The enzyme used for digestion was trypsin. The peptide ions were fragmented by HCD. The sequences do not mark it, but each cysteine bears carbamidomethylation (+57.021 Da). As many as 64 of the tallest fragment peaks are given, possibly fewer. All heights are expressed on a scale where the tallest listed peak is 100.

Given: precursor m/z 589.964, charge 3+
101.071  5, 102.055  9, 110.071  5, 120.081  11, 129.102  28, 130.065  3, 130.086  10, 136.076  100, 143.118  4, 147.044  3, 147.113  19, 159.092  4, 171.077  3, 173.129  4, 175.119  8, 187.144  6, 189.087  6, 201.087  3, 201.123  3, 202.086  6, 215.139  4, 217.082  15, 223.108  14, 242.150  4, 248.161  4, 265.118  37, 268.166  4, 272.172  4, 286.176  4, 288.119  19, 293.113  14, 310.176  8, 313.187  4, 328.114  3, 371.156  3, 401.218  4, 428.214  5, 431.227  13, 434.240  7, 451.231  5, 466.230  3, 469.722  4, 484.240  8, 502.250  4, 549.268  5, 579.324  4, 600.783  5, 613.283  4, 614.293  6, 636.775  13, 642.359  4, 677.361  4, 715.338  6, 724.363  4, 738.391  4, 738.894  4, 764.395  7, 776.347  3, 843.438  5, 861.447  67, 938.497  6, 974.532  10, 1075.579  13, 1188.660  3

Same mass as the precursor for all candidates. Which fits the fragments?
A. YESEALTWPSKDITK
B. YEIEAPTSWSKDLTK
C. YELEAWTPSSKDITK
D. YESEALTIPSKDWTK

D; YESEALTIPSKDWTK. Ion matches (b and y): 7 for A, 4 for B, 4 for C and 13 for D.

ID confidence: 99%
Ion assignments:
102.055 imm(E)
129.102 y1-H2O
130.086 y1-NH3
136.076 imm(Y)
147.113 y1
159.092 imm(W)
187.144 int. LT-CO
189.087 int. ES-CO
201.087 int. EA
215.139 int. LT
217.082 int. ES
248.161 y2
265.118 a2
268.166 int. ALT-H2O
286.176 int. ALT
288.119 int. SEA
293.113 b2
313.187 int. PSK
428.214 int. PSKD
431.227 y7 2+
434.240 y3
549.268 y4
614.293 int. PSKDW
677.361 y5
715.338 int. PSKDWT
738.391 y13 2+
738.894 y13 2+ isotope
764.395 y6
776.347 b7-H2O
843.438 y7-H2O
861.447 y7
974.532 y8
1075.579 y9
1188.660 y10